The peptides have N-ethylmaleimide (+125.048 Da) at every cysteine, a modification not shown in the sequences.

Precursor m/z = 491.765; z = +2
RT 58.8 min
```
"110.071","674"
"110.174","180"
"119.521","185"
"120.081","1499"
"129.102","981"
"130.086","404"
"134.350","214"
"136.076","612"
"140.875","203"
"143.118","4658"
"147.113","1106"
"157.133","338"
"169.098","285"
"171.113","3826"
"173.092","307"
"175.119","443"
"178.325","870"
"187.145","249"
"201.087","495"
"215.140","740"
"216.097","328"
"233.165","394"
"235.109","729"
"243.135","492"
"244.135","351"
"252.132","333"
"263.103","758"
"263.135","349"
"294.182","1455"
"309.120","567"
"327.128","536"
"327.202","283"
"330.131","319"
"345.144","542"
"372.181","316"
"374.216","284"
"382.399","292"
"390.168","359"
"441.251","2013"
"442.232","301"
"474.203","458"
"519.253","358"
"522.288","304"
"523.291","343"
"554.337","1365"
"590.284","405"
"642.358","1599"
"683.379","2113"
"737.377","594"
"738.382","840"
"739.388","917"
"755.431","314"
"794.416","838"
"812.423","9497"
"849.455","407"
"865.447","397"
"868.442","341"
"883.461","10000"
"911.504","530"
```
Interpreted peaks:
| m/z | ion |
|---|---|
| 147.11 | y1 +K |
| 294.18 | y2 +F |
| 441.25 | y3 +F |
| 554.34 | y4 +I |
| 683.38 | y5 +E |
| 812.42 | y6 +E |
| 883.46 | y7 +A |
| 442.23 | y7^2 |
| 171.11 | b2 +VA |
| 129.10 | y1-18 |
| 130.09 | y1-17 |
| 794.42 | y6-18 |
| 865.45 | y7-18 |
| 143.12 | a2 |
| 173.09 | internal-AE-28 |
| 201.09 | internal-AE |
| 215.14 | internal-EI-28 |
| 243.14 | internal-EI |
| 330.13 | internal-AEE |
| 372.18 | internal-EEI |
| 120.08 | imm(F) |
Ranking:
#1 VAEEIFFK (0.99)
Monoisotopic mass: 981.5171 Da
Bonds covered: 7 of 7
Observed mass: 981.515 Da
Order not fixed by the main ion series: none

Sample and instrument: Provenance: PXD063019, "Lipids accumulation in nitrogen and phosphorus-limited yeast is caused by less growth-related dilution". Species in the dataset: Yarrowia lipolytica and Rhodotorula toruloides. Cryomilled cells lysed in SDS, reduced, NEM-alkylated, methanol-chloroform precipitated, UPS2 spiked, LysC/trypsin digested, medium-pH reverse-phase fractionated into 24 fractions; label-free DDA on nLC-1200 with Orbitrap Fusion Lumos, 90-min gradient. Proteolytic enzyme: trypsin. Ion dissociation was performed by HCD.